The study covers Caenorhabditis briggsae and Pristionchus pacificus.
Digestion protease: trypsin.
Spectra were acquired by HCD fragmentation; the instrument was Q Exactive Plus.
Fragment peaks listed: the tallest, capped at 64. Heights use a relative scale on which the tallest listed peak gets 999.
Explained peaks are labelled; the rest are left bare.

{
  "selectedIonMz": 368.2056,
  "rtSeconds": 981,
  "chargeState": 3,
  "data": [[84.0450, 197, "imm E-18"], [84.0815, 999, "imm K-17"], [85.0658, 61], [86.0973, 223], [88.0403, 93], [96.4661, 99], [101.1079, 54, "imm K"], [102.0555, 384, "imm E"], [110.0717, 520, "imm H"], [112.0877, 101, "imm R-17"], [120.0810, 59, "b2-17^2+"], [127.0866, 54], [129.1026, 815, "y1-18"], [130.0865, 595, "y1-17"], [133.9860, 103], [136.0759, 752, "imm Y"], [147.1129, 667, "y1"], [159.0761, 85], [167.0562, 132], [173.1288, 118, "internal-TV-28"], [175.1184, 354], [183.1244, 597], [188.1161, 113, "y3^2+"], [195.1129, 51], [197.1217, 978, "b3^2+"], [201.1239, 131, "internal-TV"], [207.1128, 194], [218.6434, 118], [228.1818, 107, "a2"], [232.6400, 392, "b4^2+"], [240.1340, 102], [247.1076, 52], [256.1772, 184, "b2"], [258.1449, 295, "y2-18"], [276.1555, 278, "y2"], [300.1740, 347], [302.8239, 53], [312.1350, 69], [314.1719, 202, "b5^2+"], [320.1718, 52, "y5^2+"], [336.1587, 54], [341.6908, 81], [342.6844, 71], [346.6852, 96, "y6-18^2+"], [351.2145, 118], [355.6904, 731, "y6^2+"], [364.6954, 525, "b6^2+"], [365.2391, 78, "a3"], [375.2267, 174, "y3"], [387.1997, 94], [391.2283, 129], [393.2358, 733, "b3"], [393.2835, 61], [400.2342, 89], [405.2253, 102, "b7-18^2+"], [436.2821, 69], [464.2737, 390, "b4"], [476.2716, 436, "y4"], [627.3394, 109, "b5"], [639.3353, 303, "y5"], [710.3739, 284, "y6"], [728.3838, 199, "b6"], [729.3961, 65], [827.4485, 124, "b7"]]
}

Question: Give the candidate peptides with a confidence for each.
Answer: {"RVHAYTVEK": "99%"}

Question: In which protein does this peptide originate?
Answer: Paraoxonase (WBGene00304914, A0A8R1Z3C0, Pristionchus pacificus), residues 243 to 251.

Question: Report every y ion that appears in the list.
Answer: y1, y2, y3, y4, y5 and y6.